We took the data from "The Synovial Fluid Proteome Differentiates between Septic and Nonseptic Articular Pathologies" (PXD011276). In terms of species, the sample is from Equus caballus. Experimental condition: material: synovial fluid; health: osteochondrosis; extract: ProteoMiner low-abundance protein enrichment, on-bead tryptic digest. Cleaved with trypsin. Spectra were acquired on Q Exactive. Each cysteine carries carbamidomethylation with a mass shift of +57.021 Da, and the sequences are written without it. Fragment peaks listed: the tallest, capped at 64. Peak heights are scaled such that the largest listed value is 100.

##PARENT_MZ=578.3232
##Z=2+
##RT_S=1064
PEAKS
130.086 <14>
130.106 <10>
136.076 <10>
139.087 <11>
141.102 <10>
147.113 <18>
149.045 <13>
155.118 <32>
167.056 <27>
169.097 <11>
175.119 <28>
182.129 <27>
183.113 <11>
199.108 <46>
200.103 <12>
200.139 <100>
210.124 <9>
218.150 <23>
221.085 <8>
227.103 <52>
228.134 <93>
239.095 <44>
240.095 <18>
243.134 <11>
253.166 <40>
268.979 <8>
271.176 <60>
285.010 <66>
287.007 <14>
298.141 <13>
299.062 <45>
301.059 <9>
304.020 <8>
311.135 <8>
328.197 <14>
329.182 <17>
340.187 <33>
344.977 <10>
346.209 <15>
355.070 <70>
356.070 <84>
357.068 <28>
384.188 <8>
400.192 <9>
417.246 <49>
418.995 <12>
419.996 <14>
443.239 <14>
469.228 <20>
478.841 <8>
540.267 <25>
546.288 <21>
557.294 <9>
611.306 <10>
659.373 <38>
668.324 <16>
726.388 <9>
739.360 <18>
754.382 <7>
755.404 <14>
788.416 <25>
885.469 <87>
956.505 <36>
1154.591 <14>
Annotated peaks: 147.113 y1+ +K, 218.150 y2+ +A, 346.209 y3+ +Q, 417.246 y4+ +A, 546.288 y5+ +Q[Deamidated], 659.373 y6+ +L, 788.416 y7+ +E, 885.469 y8+ +P, 443.239 y8++, 956.505 y9+ +A, 200.139 b2+ +AK, 271.176 b3+ +A, 130.086 y1-NH3+, 328.197 y3-H2O+, 329.182 y3-NH3+, 182.129 b2-H2O+, 183.113 b2-NH3+, 253.166 b3-H2O+, 298.141 internal-APE, 340.187 internal-PEL, 469.228 internal-PELQ[Deamidated], 540.267 internal-PELQ[Deamidated]A, 668.324 internal-PELQ[Deamidated]AQ
Proposed peptide: AKAPELQ[Deamidated]AQAK 99%
Modified residues: deamidation on Q7 | Chemical formula: C50H86N14O17 | Calculated mass: 1154.6295 Da | Precursor error: +2.0 ppm | Share of listed intensity explained: 44% | Species: Equus caballus | Measured neutral mass: 1154.632 Da | Residues the ladder does not order: A1-K2